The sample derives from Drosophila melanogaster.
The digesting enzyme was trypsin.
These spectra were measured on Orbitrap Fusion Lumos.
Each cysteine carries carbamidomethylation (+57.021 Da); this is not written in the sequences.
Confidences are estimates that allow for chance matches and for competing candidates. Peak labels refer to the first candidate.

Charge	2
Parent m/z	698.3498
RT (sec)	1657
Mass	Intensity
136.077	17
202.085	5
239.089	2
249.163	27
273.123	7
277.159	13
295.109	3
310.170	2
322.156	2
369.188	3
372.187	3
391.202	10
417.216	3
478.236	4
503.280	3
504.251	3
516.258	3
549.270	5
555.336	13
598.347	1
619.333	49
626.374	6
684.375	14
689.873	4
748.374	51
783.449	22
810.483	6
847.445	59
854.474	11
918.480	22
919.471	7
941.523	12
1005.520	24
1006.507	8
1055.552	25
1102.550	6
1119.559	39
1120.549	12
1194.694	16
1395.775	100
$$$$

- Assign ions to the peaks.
    136.08 imm. Y
  202.09 internal NS
  249.16 a2
  273.12 internal NSA
  277.16 b2
  322.16 y2
  391.20 b3
  478.24 b4
  549.27 b5
  555.34 y5-CH4SO
  619.33 y5
  684.38 y6-CH4SO
  748.37 y6
  783.45 y7-CH4SO
  847.45 y7
  918.48 y8
  941.52 y9-CH4SO
  1005.52 y9
  1102.55 y10-NH3
  1119.56 y10

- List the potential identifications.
    YLNSAVEPTVM(ox)R - 0.99

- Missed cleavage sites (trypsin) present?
  Zero.